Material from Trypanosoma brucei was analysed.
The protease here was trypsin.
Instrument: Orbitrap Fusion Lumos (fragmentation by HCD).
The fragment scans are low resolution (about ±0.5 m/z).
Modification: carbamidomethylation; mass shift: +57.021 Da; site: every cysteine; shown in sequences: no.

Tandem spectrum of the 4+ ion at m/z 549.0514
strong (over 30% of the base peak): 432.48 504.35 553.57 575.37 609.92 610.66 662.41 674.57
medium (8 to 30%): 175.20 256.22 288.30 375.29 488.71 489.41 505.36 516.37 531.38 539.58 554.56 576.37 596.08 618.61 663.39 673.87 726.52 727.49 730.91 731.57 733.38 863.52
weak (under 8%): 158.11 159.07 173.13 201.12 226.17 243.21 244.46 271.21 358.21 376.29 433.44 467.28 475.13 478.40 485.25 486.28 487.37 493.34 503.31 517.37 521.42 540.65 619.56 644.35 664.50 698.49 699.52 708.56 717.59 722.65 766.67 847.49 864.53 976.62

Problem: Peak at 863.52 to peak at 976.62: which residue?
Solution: Delta = 113.10; match: leucine or isoleucine (L/I) (residue mass 113.08).

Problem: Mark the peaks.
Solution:
y1+ +R	175.20
y2+ +I	288.30
y3+ +S	375.29
y4+ +E	504.35
y5+ +A	575.37
y6+ +S	662.41
y7+ +A	733.38
y8+ +N	847.49
b2+ +RV	256.22
b4+ +PY	516.37
b6+ +PI	726.52
b7+ +H	863.52
b7++	432.48
b8+ +I	976.62
b9++ +E	553.57
b12++ +LQN	730.91
b13++ +A	766.67
y1-NH3+	158.11
y2-NH3+	271.21
y4-H2O+	486.28
y6-H2O+	644.35
b6-H2O+	708.56
a6+	698.49
y9++ or b8++	488.71
y3+ M+1	376.29
y4+ M+1	505.36
b4+ M+1	517.37
y5+ M+1	576.37
y6+ M+1	663.39
b6+ M+1	727.49
b7+ M+1	864.53

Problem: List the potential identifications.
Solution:
#1 RVPYPIHIELQNASAESIR 99%

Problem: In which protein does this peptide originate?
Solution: Large ribosomal subunit protein uL15/eL18 domain-containing protein (Tb05.6E7.1030, Q57U68), residues 225 to 243.